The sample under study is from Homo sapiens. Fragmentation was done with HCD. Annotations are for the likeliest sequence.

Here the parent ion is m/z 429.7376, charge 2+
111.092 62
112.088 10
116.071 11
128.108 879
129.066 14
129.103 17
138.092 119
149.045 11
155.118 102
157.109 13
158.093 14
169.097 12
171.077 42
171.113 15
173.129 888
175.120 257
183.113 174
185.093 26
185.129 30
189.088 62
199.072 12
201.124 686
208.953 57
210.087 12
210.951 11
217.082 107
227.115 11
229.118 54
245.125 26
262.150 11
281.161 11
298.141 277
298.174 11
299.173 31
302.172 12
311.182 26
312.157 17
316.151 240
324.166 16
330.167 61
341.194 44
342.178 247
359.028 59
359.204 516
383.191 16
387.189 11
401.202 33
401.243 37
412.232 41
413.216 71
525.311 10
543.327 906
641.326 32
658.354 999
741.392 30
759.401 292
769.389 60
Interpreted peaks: 658.354 -> y6, 543.327 -> y5, 173.129 -> a2, 201.124 -> b2, 359.204 -> y3, 759.401 -> y7, 298.141 -> b3-H2O, 175.120 -> y1, 342.178 -> y3-NH3, 316.151 -> b3, 183.113 -> b2-H2O, 217.082 -> internal TD, 413.216 -> y4-NH3, 189.088 -> internal TD-CO, 330.167 -> internal TDI, 229.118 -> internal DI, 341.194 -> y3-H2O, 412.232 -> y4-H2O, 401.202 -> internal TDIA, 641.326 -> y6-NH3, 185.129 -> internal IA, 741.392 -> y7-H2O, 185.093 -> internal PS, 245.125 -> y2-NH3, 312.157 -> internal TDI-H2O, 158.093 -> y1-NH3, 157.109 -> y1-H2O, 199.072 -> internal TD-H2O, 169.097 -> internal AP, 262.150 -> y2, 525.311 -> y5-H2O, 112.088 -> imm(R-NH3)
Rank 1: VTDIAPSR
Estimated confidence: 99%
Mods: none
Chemical formula: C36H63N11O13
Monoisotopic mass: 857.4607 Da
Precursor error: -0.0 ppm
From protein: DNA repair protein XRCC4 (XRCC4, Q13426)
Protein positions: 263-270
Taxon: Homo sapiens
Stretches of unproven order: I4-A5